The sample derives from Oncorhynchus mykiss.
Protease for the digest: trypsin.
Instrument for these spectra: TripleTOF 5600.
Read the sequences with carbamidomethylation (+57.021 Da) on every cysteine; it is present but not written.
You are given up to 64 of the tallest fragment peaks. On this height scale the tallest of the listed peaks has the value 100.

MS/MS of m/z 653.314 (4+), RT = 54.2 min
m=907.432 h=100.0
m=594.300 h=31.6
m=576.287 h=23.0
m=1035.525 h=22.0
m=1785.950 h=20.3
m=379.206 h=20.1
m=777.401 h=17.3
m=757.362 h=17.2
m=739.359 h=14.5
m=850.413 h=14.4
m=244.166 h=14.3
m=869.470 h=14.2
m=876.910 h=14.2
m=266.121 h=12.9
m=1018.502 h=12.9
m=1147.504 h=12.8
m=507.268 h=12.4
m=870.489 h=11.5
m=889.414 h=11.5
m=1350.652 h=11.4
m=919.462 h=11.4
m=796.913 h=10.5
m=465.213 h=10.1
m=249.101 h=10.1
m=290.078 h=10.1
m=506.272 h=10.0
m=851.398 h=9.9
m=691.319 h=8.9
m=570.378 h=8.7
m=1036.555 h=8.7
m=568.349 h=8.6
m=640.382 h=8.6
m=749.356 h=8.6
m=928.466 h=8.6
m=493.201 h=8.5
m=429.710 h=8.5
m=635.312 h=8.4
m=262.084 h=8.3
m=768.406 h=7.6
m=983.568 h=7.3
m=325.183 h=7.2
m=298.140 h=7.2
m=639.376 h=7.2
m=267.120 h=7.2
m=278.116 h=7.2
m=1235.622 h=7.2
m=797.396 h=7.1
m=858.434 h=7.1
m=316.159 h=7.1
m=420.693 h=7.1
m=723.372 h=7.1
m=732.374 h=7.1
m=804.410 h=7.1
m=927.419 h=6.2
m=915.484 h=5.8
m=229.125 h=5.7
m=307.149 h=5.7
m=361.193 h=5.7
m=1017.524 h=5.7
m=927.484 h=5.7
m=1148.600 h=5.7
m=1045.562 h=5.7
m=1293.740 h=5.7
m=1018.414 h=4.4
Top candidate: HQLQSYTCEIDSLKGTNESLMR [confident]
Modifications: only the fixed ones; Theoretical neutral mass: 2609.2214 Da; Share of listed intensity explained: 61%; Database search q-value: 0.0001; Order not shown by the fragments: H1-Q2, S19-R22
Fragment matches: {"506.272": "y4", "635.312": "y5", "749.356": "y6", "850.413": "y7", "907.432": "y8", "1035.525": "y9", "1148.600": "y10", "1235.622": "y11", "1350.652": "y12", "732.374": "y13^2+", "796.913": "y14^2+", "876.910": "y15^2+", "927.419": "y16^2+", "266.121": "b2", "379.206": "b3", "507.268": "b4", "594.300": "b5", "757.362": "b6", "429.710": "b7^2+", "1147.504": "b9", "889.414": "y8-18", "1017.524": "y9-18", "1018.502": "y9-17", "723.372": "y13-18^2+", "249.101": "b2-17", "361.193": "b3-18", "576.287": "b5-18", "739.359": "b6-18", "420.693": "b7-18^2+", "262.084": "int. TC", "290.078": "int. CE"}